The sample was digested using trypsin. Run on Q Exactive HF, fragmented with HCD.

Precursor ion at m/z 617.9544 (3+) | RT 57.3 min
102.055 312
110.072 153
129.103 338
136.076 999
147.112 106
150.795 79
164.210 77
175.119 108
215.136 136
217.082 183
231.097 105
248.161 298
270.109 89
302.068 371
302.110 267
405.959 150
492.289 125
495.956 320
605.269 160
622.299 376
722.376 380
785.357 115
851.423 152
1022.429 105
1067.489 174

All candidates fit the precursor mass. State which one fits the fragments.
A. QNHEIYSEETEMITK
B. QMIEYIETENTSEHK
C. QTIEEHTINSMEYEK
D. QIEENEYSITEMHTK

Choice A, QNHEIYSEETEMITK.

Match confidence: 0.99
Assignments:
* 147.112 = y1
* 248.161 = y2
* 492.289 = y4
* 722.376 = y6
* 851.423 = y7
* 1067.489 = y9
* 622.299 = b5
* 785.357 = b6
* 129.103 = y1-H2O
* 605.269 = b5-NH3
* 217.082 = SE internal
* 231.097 = ET internal
* 102.055 = Imm-E
* 110.072 = Imm-H
* 136.076 = Imm-Y